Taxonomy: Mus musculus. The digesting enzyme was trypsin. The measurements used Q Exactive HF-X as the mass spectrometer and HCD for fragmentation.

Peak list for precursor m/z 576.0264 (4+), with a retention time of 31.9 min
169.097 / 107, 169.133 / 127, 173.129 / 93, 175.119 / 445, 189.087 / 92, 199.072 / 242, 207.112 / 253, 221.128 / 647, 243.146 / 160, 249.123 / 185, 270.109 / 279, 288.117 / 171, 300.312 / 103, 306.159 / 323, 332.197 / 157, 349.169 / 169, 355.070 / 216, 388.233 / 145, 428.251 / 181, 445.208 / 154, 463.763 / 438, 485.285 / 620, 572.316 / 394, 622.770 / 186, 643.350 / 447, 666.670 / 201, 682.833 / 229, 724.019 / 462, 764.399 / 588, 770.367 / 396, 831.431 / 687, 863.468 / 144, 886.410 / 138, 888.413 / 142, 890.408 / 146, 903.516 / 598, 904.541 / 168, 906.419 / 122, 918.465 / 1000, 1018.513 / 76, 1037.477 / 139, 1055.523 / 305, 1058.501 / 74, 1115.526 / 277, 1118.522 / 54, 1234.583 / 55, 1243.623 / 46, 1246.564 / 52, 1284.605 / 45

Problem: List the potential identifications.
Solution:
1) MGDGRAGAGMITQHSSTASPVNR (0.99)

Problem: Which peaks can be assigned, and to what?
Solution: 175.119 y1, 189.087 internal ST, 243.146 y4 2+, 388.233 y3, 485.285 y4, 572.316 y5, 643.350 y6, 666.670 y20 3+, 724.019 y22 3+, 831.431 y8, 918.465 y9, 1055.523 y10, 1118.522 b12, 1246.564 b13